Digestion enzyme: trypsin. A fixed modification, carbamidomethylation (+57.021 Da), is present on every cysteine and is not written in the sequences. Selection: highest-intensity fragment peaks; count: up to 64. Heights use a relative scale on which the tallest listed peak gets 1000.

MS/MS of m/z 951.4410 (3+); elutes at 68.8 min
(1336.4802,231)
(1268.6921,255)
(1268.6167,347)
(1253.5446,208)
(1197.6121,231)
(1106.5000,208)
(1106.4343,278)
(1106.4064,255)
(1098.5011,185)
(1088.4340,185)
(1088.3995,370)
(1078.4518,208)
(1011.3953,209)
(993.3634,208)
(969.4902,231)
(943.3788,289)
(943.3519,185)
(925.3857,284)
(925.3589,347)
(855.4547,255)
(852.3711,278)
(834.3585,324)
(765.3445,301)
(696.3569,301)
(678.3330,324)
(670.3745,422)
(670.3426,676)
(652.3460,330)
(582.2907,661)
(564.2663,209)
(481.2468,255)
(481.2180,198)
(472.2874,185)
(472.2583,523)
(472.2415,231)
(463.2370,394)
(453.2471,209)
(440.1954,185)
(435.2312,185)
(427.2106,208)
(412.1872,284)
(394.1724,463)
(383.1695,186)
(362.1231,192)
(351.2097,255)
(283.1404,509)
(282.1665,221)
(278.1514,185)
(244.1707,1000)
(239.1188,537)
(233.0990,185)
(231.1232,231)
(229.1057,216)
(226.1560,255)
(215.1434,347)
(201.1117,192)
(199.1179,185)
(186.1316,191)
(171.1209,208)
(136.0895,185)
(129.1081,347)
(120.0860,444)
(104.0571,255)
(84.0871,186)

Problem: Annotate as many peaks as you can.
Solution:
m/z 215.1434: a2
m/z 226.1560: y2-18
m/z 229.1057: internal PM
m/z 233.0990: internal TM
m/z 239.1188: internal TH
m/z 244.1707: y2
m/z 278.1514: y5-18^2+
m/z 383.1695: b7-18^2+
m/z 394.1724: internal YFT-18
m/z 412.1872: internal YFT
m/z 440.1954: internal HTNS
m/z 453.2471: a4
m/z 463.2370: b4-18
m/z 472.2583: y4
m/z 481.2468: b4
m/z 564.2663: b5-18
m/z 582.2907: b5
m/z 652.3460: y6-18
m/z 670.3745: y6
m/z 678.3330: b6-18
m/z 696.3569: b6
m/z 765.3445: b7-18
m/z 855.4547: y8
m/z 925.3857: b8-18
m/z 943.3788: b8
m/z 969.4902: y9
m/z 1088.4340: b9-18
m/z 1106.4343: b9
m/z 1197.6121: y11
m/z 1253.5446: b10
m/z 1268.6921: y12

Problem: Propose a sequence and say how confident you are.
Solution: EITHTNSCYFTMVAVENGKPTPMPK
Match probability: 99%
Other contenders: none

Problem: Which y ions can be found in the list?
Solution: y2, y4, y6, y8, y9, y11 and y12.

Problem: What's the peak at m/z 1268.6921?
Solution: m/z 1268.6921 is identified as y12, representing the last 12 residues (AVENGKPTPMPK), charge 1+.